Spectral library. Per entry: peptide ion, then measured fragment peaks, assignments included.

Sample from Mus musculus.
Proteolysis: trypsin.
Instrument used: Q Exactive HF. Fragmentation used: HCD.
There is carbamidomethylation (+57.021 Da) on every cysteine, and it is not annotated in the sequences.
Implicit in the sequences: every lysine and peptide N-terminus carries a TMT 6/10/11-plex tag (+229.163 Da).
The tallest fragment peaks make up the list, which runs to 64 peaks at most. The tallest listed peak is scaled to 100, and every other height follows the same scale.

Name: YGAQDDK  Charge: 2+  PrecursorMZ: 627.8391
m/z 133.0433 | i 5
m/z 136.0757 | i 2 | id immonium Y
m/z 157.1086 | i 2
m/z 158.0925 | i 6
m/z 173.1498 | i 6
m/z 175.1191 | i 24
m/z 175.1562 | i 2
m/z 176.1598 | i 3
m/z 186.1531 | i 7
m/z 188.1597 | i 9
m/z 199.1329 | i 2
m/z 203.0598 | i 2
m/z 230.1703 | i 100 | id whole tag
m/z 230.1763 | i 7
m/z 248.1809 | i 20
m/z 248.1873 | i 2
m/z 259.0928 | i 3
m/z 292.1936 | i 2
m/z 301.4243 | i 11
m/z 318.1231 | i 10
m/z 335.1494 | i 2
m/z 346.2289 | i 5
m/z 350.1946 | i 2
m/z 365.2385 | i 11 | id a1
m/z 376.2753 | i 25 | id y1
m/z 377.2049 | i 2
m/z 393.2333 | i 8 | id b1
m/z 400.2389 | i 2
m/z 417.1908 | i 2
m/z 434.2179 | i 6
m/z 445.1930 | i 2
m/z 450.2551 | i 7 | id b2
m/z 471.3131 | i 2
m/z 491.3028 | i 11 | id y2
m/z 493.2973 | i 2 | id a3
m/z 499.3079 | i 5
m/z 521.2922 | i 5 | id b3
m/z 548.2357 | i 2
m/z 550.3004 | i 2
m/z 563.2599 | i 6
m/z 595.8049 | i 7
m/z 606.3301 | i 4 | id y3
m/z 617.2703 | i 3
m/z 725.3181 | i 2
m/z 729.3989 | i 2
m/z 757.3938 | i 16
m/z 764.3774 | i 8 | id b5
m/z 791.3709 | i 12
m/z 856.4595 | i 2
m/z 862.4469 | i 5 | id y6
m/z 878.4029 | i 7
m/z 879.4056 | i 11 | id b6
m/z 886.3733 | i 2
m/z 897.4160 | i 3
m/z 961.4390 | i 6
m/z 1025.5085 | i 5
m/z 1032.4773 | i 6
m/z 1033.4749 | i 9
m/z 1036.4817 | i 8
m/z 1079.5122 | i 2
m/z 1096.5479 | i 5
m/z 1097.5446 | i 7
m/z 1099.5540 | i 3
m/z 1100.5532 | i 7
Probability correct: 0.99